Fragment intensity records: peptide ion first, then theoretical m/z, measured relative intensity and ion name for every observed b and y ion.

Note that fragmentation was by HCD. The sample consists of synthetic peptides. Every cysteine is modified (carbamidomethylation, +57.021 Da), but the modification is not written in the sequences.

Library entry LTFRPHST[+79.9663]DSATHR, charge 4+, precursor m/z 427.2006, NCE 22
156.5926(4) y2 2+
175.1190(5) y1
207.1164(5) y3 2+
215.1390(12) b2
286.1510(13) y5 2+
312.1779(11) y2
376.7137(4) b6 2+
413.2256(22) y3
448.8650(2) y11 3+
484.2627(6) y4
497.8878(79) y12 3+
518.3085(2) b4
531.5704(100) y13 3+
568.2502(14) b9 2+
571.2947(5) y5
594.7433(3) y10 2+
611.7662(12) b10 2+
647.2848(4) b11 2+
686.3217(3) y6

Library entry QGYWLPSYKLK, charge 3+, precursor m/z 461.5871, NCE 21
147.1128(2) y1
186.0873(1) b2
349.1506(6) b3
368.2236(100) y6 2+
388.2918(1) y3
424.7657(40) y7 2+
517.8053(13) y8 2+
535.2300(12) b4
551.3552(5) y4
599.3370(5) y9 2+
618.8242(1) b10 2+
627.8477(6) y10 2+
638.3872(13) y5
648.3140(7) b5
735.4399(59) y6
848.5240(2) y7

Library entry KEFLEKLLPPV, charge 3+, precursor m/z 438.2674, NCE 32
118.0863(5) y1
215.1390(82) y2
258.1448(11) b2
312.1918(34) y3
405.2133(12) b3
444.7631(41) b7 2+
501.3051(100) b8 2+
518.2973(14) b4
549.8315(17) b9 2+
647.3399(30) b5
666.4549(2) y6
775.4349(29) b6
888.5189(24) b7
1001.6030(2) b8

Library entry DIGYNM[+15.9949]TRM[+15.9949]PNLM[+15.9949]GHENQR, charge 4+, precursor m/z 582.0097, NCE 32
175.1190(27) y1
229.1183(61) b2
286.1397(22) b3
303.1775(10) y2
342.1646(31) y5 2+
370.6754(25) y6 2+
417.2205(20) y3
444.1931(22) y7 2+
500.7351(18) y8 2+
539.2524(20) y13 3+
546.2631(45) y4
557.7565(14) y9 2+
606.2830(35) y10 2+
626.2786(37) y15 3+
680.6330(14) y16 3+
683.3220(22) y5
699.6401(100) y17 3+
740.3434(94) y6
808.3750(16) y13 2+
887.3788(35) y7
938.9142(10) y15 2+
1000.4629(12) y8

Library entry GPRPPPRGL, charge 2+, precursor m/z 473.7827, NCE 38
132.1019(11) y1
155.0815(10) b2
189.1234(7) y2
204.6213(3) b4 2+
253.1477(19) b5 2+
270.1686(4) y5 2+
311.1826(39) b3
318.6950(10) y6 2+
379.7246(12) b7 2+
408.2354(11) b4
442.2773(8) y4
505.2881(3) b5
539.3300(23) y5
602.3409(4) b6
636.3828(100) y6

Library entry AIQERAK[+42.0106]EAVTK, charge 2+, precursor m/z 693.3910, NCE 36
147.1128(61) y1
185.1284(17) b2
248.1605(90) y2
313.1870(4) b3
347.2289(16) y3
418.2660(12) y4
420.2403(7) b7 2+
484.7616(31) b8 2+
520.2802(8) b9 2+
598.3307(12) b5
669.3679(7) b6
839.4734(18) b7
968.5160(61) b8
1039.5531(100) b9
1138.6215(51) b10
1201.6536(6) y10
1239.6692(20) b11

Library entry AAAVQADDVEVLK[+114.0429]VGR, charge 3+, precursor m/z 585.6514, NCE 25
143.0815(40) b2
175.1190(6) y1
214.1186(65) b3
232.1404(28) y2
287.1770(4) y4 2+
313.1870(31) b4
331.2088(40) y3
343.7190(14) y5 2+
393.2532(13) y6 2+
441.2456(9) b5
457.7745(5) y7 2+
507.3087(7) y8 2+
512.2827(5) b6
564.8222(3) y9 2+
573.3467(58) y4
622.3357(11) y10 2+
627.3097(2) b7
657.8542(52) y11 2+
686.4308(54) y5
712.8726(58) b13 2+
721.8835(100) y12 2+
742.3366(12) b8
762.4069(2) b14 2+
771.4177(46) y13 2+
785.4992(32) y6
806.9363(49) y14 2+
841.4050(8) b9
914.5418(36) y7
970.4476(16) b10
1013.6102(6) y8
1069.5160(6) b11
1128.6372(5) y9
1182.6001(2) b12
1243.6641(9) y10
1314.7012(9) y11